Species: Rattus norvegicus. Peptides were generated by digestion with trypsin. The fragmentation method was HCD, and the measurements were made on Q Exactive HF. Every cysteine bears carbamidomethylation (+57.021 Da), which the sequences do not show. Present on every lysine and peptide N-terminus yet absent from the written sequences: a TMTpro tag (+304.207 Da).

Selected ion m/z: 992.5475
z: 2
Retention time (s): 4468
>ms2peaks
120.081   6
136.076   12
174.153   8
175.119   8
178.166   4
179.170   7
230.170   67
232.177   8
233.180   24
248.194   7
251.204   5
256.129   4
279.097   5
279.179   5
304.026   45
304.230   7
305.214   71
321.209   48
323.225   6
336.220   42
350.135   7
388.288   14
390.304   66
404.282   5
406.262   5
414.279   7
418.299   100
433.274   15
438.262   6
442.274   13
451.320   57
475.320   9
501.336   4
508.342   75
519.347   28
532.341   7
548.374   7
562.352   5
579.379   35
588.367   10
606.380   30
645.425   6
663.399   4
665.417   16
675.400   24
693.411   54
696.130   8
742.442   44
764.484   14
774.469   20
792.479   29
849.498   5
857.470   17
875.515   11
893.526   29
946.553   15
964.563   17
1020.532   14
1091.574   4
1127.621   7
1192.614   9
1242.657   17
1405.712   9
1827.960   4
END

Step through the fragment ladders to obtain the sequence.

For the precursor at m/z 992.5475 in charge state 2+, the neutral mass is 1983.080 Da.

y ladder as read from the C-terminus, with water plus a proton (19.018) as the base:
y1 451.320: +432.302 = K(+304.21)
y2 508.342: +57.022 = G
y3 579.379: +71.037 = A
y4 742.442: +163.063 = Y
y5 857.470: +115.028 = D
y6 1020.532: +163.062 = Y
y7 1091.574: +71.042 = A
y8 1192.614: +101.040 = T
Remainder from the last y ion to MH+: 791.47 = a stretch that the mass alone does not identify

Stepping through the b ions from the N-terminus, beginning from a proton (1.007):
b1 418.299: +417.292 = L/I with the terminal +304.21
b2 519.347: +101.048 = T
b3 606.380: +87.033 = S
b4 693.411: +87.031 = S
b5 792.479: +99.068 = V
b6 893.526: +101.047 = T
b7 964.563: +71.037 = A
b8 1127.621: +163.058 = Y
b9 1242.657: +115.036 = D
b10 1405.712: +163.055 = Y
Subtract the last b ion from the whole peptide (MH+, less water): 560.37 = a gap, perhaps K(+304.21) + Q

Matched peptide: LTSSVTAYDYAGK. Calculated mass: 1983.081 Da. Caveat: nothing in these steps tells L from I.

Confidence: 0.99
Matched peaks: Imm-Y at 136.08; internal YD at 279.10; intact tag at 305.21; internal AYD at 350.14; a1 at 390.30; b1 at 418.30; y1 at 451.32; b2-H2O at 501.34; y2 at 508.34; b2 at 519.35; y3-NH3 at 562.35; y3 at 579.38; b3-H2O at 588.37; b3 at 606.38; a4 at 665.42; b4-H2O at 675.40; b4 at 693.41; y4 at 742.44; a5 at 764.48; b5-H2O at 774.47; b5 at 792.48; y5 at 857.47; b6-H2O at 875.52; b6 at 893.53; b7-H2O at 946.55; b7 at 964.56; y6 at 1020.53; y7 at 1091.57; b8 at 1127.62; y8 at 1192.61; b9 at 1242.66; b10 at 1405.71